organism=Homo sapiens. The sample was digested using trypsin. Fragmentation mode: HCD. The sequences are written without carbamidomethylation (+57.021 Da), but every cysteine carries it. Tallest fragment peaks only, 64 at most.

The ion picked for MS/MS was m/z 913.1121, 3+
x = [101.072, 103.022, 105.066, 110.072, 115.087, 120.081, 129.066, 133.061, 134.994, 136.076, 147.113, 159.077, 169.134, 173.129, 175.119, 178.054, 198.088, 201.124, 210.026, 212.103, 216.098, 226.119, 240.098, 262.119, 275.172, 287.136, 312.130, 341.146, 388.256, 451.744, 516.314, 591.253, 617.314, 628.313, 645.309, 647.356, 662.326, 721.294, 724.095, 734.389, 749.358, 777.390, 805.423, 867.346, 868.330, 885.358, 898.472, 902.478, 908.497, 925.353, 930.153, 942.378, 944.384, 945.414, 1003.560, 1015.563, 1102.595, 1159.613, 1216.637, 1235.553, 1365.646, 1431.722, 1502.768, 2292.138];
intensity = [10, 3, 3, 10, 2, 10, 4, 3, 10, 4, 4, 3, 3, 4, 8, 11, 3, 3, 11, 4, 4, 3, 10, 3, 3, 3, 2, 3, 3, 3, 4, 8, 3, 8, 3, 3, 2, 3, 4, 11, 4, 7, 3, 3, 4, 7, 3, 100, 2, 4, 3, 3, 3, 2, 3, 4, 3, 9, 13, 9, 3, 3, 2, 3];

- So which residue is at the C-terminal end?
  Lysine [K].

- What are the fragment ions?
  147.11 (y1), 275.17 (y2), 388.26 (y3), 516.31 (y4), 647.36 (y5), 734.39 (y6), 805.42 (y7), 902.48 (y8), 451.74 (y8++), 1015.56 (y9), 1102.60 (y10), 1159.61 (y11), 1216.64 (y12), 1431.72 (y14), 1502.77 (y15), 898.47 (y18++), 262.12 (b2), 591.25 (b5), 885.36 (b7), 942.38 (b8), 1235.55 (b11), 721.29 (b6-NH3), 867.35 (b7-H2O), 868.33 (b7-NH3), 925.35 (b8-NH3), 159.08 (internal-AS), 173.13 (internal-SL-CO), 198.09 (internal-SQ-H2O), 201.12 (internal-SL), 216.10 (internal-SQ), 287.14 (internal-ASQ), 628.31 (internal-PASMQL), 101.07 (imm(Q)), 120.08 (imm(F))

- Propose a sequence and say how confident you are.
  FNNSQFM(ox)GPPVASQGGSLPASMQLQK (99%)

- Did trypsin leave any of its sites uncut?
  None present.

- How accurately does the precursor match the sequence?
  Calculation gives m/z 913.1073, hence an error of +5.3 ppm.